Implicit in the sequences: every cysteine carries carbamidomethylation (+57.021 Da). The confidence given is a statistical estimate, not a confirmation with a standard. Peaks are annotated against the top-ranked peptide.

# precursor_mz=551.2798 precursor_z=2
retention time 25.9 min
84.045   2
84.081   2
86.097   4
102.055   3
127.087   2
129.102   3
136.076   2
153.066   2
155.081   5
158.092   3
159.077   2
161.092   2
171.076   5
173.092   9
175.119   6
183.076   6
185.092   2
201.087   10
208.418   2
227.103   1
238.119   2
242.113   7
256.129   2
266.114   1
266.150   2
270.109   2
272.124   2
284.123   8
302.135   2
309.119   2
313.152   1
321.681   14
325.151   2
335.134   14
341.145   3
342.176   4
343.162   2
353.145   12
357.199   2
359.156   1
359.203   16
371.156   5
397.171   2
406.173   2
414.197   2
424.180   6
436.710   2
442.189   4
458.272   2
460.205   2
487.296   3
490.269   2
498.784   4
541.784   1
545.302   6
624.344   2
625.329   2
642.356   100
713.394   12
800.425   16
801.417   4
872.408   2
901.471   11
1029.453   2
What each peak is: y1 +R = 175.119 | y3 +PS = 359.203 | y4 +V = 458.272 | y5 +S = 545.302 | y6 +P = 642.356 | y6++ = 321.681 | y7 +A = 713.394 | y7++ = 357.199 | y8 +S = 800.425 | y9 +T = 901.471 | b2 +EA = 201.087 | b3 +T = 302.135 | b5 +SA = 460.205 | y1-NH3 = 158.092 | y3-NH3 = 342.176 | y6-H2O = 624.344 | y6-NH3 = 625.329 | b2-H2O = 183.076 | b3-H2O = 284.123 | b4-H2O = 371.156 | b5-H2O = 442.189 | a1 = 102.055 | a2 = 173.092 | internal SA = 159.077 | internal PS = 185.092 | internal SAP-H2O = 238.119 | internal SAP = 256.129 | internal SAPS = 343.162 | immonium E-H2O = 84.045
Best match: EATSAPSVPSR 0.99
Mass error: -1.0 ppm; Source protein: Dihydrolipoamide dehydrogenase (RAM_10650, A0A9R0U7K6); Protein positions: 153-163; Species: Amycolatopsis mediterranei; Neutral mass: 1100.545 Da; Stretches of unproven order: E1-A2, P9-S10

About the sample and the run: The sample derives from Amycolatopsis mediterranei S699. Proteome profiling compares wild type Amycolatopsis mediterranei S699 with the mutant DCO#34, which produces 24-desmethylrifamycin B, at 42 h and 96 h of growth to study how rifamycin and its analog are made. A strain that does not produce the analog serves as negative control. Recorded for this sample: material: cells. The enzyme used for digestion was trypsin. The instrument used was Q Exactive.